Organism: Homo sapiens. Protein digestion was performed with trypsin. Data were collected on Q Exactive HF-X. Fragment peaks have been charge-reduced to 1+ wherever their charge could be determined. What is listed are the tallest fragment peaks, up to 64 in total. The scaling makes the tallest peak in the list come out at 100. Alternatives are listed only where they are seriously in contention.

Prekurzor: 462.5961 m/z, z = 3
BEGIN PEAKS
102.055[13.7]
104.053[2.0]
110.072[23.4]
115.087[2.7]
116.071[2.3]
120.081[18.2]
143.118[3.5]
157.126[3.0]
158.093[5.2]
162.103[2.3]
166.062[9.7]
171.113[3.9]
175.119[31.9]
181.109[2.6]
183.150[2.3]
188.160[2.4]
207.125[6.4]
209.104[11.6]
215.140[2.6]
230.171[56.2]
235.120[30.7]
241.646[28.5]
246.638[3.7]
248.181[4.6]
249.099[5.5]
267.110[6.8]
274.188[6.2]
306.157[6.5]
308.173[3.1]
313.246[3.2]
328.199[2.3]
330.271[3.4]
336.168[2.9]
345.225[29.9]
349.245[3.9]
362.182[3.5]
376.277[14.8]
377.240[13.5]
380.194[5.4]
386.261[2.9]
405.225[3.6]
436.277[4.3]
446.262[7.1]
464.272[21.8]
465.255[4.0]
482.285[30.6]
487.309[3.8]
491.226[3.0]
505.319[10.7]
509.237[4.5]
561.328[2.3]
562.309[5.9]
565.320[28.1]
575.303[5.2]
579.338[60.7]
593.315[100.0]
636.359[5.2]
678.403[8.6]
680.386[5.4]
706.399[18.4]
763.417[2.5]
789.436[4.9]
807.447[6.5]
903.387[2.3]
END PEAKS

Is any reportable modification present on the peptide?
Yes. Modification entry: a TMT 6/10/11-plex tag on the N-terminus.

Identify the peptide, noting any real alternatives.
(+229.16)-FSEITPHAVR 99%

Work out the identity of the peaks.
175.119: y1; 274.188: y2; 345.225: y3; 482.285: y4; 241.646: y4²⁺; 579.338: y5; 680.386: y6; 377.240: b1; 464.272: b2; 593.315: b3; 706.399: b4; 807.447: b5; 158.093: y1-NH3; 328.199: y3-NH3; 465.255: y4-NH3; 562.309: y5-NH3; 446.262: b2-H2O; 575.303: b3-H2O; 789.436: b5-H2O; 349.245: a1; 436.277: a2; 565.320: a3; 678.403: a4; 143.118: AV-CO internal; 171.113: AV internal; 181.109: HA-CO internal; 207.125: PH-CO internal; 209.104: HA internal; 215.140: IT internal; 235.120: PH internal; 306.157: PHA internal; 308.173: HAV internal; 336.168: TPH internal; 405.225: PHAV internal; 102.055: immonium E; 110.072: immonium H; 120.081: immonium F; 230.171: tag ion